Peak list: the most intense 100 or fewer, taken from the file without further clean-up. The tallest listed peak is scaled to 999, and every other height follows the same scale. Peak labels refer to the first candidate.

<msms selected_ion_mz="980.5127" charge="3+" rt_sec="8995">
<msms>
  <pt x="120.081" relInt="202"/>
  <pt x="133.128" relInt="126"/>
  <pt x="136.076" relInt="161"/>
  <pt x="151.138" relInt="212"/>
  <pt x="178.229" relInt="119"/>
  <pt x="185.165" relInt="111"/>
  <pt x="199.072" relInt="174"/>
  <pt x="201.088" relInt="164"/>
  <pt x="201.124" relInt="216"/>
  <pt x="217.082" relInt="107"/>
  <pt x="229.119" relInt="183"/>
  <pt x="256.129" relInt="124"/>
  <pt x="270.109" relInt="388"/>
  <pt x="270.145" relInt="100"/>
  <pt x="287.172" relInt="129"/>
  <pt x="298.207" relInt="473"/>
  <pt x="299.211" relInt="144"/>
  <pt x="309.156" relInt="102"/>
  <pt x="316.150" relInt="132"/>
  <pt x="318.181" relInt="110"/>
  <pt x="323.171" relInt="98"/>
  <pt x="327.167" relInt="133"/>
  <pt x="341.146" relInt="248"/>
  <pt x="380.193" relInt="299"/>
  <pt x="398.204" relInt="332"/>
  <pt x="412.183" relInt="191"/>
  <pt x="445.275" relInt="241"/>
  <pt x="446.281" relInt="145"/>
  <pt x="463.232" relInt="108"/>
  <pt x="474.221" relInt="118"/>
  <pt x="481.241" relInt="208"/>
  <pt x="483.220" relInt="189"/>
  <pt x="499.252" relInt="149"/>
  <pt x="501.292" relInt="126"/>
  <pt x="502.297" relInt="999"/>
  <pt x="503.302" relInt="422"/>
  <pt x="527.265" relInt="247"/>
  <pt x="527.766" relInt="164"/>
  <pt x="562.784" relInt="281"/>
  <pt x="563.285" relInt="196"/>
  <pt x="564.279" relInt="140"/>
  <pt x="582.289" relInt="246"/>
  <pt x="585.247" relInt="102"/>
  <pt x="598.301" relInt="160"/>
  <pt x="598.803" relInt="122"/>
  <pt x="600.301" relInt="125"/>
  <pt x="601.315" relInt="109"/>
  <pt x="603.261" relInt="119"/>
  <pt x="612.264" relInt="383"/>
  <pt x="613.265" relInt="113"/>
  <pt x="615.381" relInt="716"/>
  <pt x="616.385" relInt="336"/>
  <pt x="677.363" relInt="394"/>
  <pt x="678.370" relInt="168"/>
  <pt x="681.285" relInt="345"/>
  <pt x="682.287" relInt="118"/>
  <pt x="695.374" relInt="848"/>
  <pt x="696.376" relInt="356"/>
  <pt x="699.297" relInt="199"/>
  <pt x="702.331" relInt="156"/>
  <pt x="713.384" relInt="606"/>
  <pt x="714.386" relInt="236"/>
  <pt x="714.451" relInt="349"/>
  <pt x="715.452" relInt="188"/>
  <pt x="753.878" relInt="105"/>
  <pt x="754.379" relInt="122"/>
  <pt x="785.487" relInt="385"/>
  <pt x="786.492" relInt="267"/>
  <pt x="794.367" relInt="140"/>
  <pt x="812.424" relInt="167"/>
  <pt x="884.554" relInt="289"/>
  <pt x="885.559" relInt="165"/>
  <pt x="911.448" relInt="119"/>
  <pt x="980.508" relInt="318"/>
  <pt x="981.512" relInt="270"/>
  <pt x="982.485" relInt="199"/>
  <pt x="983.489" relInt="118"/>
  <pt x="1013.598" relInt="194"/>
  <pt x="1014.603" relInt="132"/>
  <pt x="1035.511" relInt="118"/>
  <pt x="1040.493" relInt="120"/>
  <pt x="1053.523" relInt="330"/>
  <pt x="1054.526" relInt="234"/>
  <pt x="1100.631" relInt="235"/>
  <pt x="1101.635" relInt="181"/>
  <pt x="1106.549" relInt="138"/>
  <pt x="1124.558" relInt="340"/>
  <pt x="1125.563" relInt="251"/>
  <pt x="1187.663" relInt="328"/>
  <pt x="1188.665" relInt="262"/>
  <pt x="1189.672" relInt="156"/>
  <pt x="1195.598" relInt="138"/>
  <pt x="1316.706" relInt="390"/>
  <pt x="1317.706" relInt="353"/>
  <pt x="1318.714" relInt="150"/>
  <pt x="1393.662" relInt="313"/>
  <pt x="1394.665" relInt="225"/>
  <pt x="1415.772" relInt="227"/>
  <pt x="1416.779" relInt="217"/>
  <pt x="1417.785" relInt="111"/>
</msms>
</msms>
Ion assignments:
- y1, 151.138
- y2, 298.207
- y3, 445.275
- y4, 502.297
- y5, 615.381
- y6, 714.451
- y7, 785.487
- y8, 884.554
- y9, 1013.598
- y10, 1100.631
- y11, 1187.663
- y12, 1316.706
- y13, 1415.772
- b3, 256.129
- b4, 327.167
- b5, 398.204
- b6, 499.252
- b7, 600.301
- b8, 713.384
- b11, 982.485
- b12, 1053.523
- b13, 1124.558
- b14, 1195.598
- y1-H2O, 133.128
- b4-H2O, 309.156
- b5-H2O, 380.193
- b6-H2O, 481.241
- b7-H2O, 582.289
- b8-H2O, 695.374
- b12-H2O, 1035.511
- b13-H2O, 1106.549
- b16-H2O, 1393.662
- precursor 3+, 980.508
- ES-H2O internal, 199.072
- AE internal, 201.088
- SL internal, 201.124
- ES internal, 217.082
- VE internal, 229.119
- PDG internal, 270.109
- VES internal, 316.150
- IGF internal, 318.181
- PDGA internal, 341.146
- PDGAA internal, 412.183
- PDGAAA internal, 483.220
- imm(F), 120.081
- y2 iso1, 299.211
- y3 iso1, 446.281
- y4 iso1, 503.302
- y5 iso1, 616.385
- b8-H2O iso1, 696.376
- b8 iso1, 714.386
- y6 iso1, 715.452
- y7 iso1, 786.492
- y8 iso1, 885.559
- b11 iso1, 983.489
- y9 iso1, 1014.603
- b12 iso1, 1054.526
- y10 iso1, 1101.635
- b13 iso1, 1125.563
- y11 iso1, 1188.665
- y11 iso2, 1189.672
- y12 iso1, 1317.706
- y12 iso2, 1318.714
- b16-H2O iso1, 1394.665
- y13 iso1, 1416.779
- y13 iso2, 1417.785
Call: TGPAATTLPDGAAAESLVESSEVAVIGFFK[Label:2H(4)]
Estimated probability: 0.99
Lower-ranked matches: none in contention
Chemical formula: C131H203[2H]4N31O45 | Calculated mass: 2938.5113 Da | Share of listed intensity explained: 75% | Bonds covered: 23 of 29 | Protein match: Protein disulfide-isomerase (P4HB, P07237) | Location: 133-162 | Protein's organism: Homo sapiens

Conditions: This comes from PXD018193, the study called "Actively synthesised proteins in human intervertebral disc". The sample analysed here came from Homo sapiens. Conditions of this sample: material: nucleus pulposus; clinical group: adolescent idiopathic scoliosis (young, non-degenerated); treatment: ex vivo explant culture with heavy arginine and lysine in hypoxia (1% oxygen); time: 7 days; medium: arginine- and lysine-free alpha-MEM with 10% dialysed FBS, Arg6 and Lys4. Enzymatic digestion was performed using trypsin. Instrument: Orbitrap Fusion Lumos, HCD.